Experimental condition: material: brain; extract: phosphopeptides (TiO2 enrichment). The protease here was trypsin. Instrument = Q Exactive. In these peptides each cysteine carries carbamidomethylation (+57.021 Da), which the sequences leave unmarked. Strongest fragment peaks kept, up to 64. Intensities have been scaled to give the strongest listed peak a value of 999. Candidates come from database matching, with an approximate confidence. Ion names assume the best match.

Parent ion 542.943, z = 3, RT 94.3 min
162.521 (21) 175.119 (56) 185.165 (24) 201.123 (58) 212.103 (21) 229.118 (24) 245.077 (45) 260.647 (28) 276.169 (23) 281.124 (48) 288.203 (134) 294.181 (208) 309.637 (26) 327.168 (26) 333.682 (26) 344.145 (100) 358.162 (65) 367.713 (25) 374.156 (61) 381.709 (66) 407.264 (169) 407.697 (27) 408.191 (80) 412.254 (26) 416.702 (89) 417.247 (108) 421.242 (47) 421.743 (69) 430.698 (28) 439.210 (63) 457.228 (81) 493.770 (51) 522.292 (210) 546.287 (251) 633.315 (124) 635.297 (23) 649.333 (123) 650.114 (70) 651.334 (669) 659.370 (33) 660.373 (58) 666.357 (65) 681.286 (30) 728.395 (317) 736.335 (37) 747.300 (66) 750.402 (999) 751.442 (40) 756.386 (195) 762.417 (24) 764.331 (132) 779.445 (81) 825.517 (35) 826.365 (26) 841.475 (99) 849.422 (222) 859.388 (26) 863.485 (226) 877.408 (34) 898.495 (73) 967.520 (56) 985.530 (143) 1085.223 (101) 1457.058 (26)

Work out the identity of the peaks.
201.123 -> int. VE-CO, 212.103 -> int. PN, 229.118 -> int. VE, 245.077 -> int. ED, 276.169 -> y2-H2O, 294.181 -> y2, 309.637 -> b5-NH3 2+, 333.682 -> b6-H3PO4 2+, 344.145 -> int. VED, 358.162 -> int. EDL, 374.156 -> b6-NH3 2+, 407.264 -> y3, 430.698 -> b7-NH3 2+, 439.210 -> b7 2+, 457.228 -> int. LVED, 522.292 -> y4, 651.334 -> y5, 666.357 -> b6-H3PO4, 736.335 -> a6, 747.300 -> b6-NH3, 750.402 -> y6, 764.331 -> b6, 779.445 -> b7-H3PO4, 849.422 -> a7, 863.485 -> y7, 877.408 -> b7

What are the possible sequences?
* KKS[Phospho]PNELVEDLFK - 99%

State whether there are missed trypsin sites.
2 found, after K1 and K2.

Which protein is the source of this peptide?
NSFL1 cofactor p47 (nsfl1c, A0A6P6MNB7, Carassius auratus), residues 111 to 123.